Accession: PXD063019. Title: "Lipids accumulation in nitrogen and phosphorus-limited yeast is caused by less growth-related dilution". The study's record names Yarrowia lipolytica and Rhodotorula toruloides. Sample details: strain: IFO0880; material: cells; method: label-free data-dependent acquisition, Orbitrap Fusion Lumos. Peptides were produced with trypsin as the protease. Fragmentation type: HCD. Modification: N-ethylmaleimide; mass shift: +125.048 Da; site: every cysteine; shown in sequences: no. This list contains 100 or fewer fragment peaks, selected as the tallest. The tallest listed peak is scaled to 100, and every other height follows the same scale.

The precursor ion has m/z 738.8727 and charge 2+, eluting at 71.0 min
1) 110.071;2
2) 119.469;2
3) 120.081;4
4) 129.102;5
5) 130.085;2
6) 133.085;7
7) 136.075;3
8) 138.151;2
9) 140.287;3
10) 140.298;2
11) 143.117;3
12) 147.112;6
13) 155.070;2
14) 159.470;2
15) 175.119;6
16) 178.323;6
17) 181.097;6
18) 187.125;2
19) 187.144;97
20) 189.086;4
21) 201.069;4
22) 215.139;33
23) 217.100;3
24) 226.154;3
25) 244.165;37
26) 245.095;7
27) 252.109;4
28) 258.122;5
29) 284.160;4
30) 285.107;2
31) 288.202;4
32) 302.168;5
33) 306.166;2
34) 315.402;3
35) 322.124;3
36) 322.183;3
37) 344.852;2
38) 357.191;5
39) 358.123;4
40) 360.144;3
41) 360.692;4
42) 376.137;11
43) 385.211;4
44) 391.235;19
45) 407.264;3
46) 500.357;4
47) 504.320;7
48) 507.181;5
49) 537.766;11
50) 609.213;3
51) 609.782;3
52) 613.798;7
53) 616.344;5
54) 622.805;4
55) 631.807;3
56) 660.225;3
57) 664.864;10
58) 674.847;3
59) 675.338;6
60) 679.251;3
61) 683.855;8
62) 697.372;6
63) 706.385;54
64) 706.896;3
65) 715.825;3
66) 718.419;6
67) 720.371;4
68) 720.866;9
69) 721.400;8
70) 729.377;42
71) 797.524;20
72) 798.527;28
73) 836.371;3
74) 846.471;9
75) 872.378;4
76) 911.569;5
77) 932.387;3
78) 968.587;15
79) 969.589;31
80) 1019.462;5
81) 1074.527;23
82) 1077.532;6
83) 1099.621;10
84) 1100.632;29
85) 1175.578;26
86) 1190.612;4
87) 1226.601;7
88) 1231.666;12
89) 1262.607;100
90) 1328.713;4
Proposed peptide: TLSTCQDVLFPK
Conf.: almost certain, 99%
Modifications: only the fixed ones
Precursor error: -1.5 ppm
Explained intensity: 46%
Bonds covered: 9 of 11
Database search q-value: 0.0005
Neutral mass: 1475.731 Da
Residues the ladder does not order: T1-L2, D7-V8
Assignments: 147.112 = y(1) | 244.165 = y(2) | 391.235 = y(3) | 504.320 = y(4) | 718.419 = y(6) | 846.471 = y(7) | 1074.527 = y(8) | 537.766 = y(8) 2+ | 1175.578 = y(9) | 1262.607 = y(10) | 631.807 = y(10) 2+ | 215.139 = b(2) | 302.168 = b(3) | 129.102 = y(1)-H2O | 130.085 = y(1)-NH3 | 226.154 = y(2)-H2O | 622.805 = y(10)-H2O 2+ | 284.160 = b(3)-H2O | 385.211 = b(4)-H2O | 187.144 = a(2) | 189.086 = internal-ST | 120.081 = imm. F
Another precursor seems to contribute: M(ox)PMMGNPTVLVLR (2+, m/z 737.88): 175.119 = y(1) | 245.095 = b(2) | 288.202 = y(2) | 376.137 = b(3) | 500.357 = y(4) | 797.524 = y(7) | 911.569 = y(8) | 968.587 = y(9) | 1099.621 = y(10)